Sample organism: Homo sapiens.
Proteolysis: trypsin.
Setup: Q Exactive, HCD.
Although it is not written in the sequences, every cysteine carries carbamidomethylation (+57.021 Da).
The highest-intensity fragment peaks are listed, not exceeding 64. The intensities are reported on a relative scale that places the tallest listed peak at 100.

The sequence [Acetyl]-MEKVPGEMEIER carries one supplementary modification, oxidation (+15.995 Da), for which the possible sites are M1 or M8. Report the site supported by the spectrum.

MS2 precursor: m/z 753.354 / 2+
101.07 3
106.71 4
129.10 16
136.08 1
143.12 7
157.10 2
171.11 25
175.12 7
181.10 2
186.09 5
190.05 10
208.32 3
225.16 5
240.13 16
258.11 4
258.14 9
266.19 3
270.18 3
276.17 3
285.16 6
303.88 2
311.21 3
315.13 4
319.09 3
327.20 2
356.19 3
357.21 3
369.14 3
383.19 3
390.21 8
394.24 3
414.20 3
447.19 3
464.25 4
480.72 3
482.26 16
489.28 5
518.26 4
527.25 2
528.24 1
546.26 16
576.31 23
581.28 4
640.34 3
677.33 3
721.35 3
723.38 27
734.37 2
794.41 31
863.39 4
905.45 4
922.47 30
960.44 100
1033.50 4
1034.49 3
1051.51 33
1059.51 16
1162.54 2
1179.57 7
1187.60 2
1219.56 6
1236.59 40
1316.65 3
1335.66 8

The fragment evidence, b4 at 546.26, y8 at 960.44 and y9 at 1059.51, agrees with M1 but not with M8. Site assignment: M1 ([Acetyl]-M[Oxidation]EKVPGEMEIER).

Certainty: confident, 99%
Ions assigned: 175.12 (y1), 190.05 (b1), 319.09 (b2), 357.21 (int EKV), 383.19 (b3-CH4SO), 447.19 (b3), 480.72 (y8^2), 482.26 (b4-CH4SO), 518.26 (a4), 528.24 (b4-H2O), 546.26 (b4), 677.33 (y5), 721.35 (p-CH4SO^2), 863.39 (y7), 960.44 (y8), 1059.51 (y9), 1187.60 (y10), 1316.65 (y11)
Likely co-fragmented peptide: VAVGQEQAFSVNTR, charge 2, m/z 753.39; its peaks: 171.11 (b2), 270.18 (b3), 276.17 (y2), 327.20 (b4), 390.21 (y3), 489.28 (y4), 576.31 (y5), 723.38 (y6), 794.41 (y7), 922.47 (y8), 1051.51 (y9), 1179.57 (y10), 1236.59 (y11), 1335.66 (y12)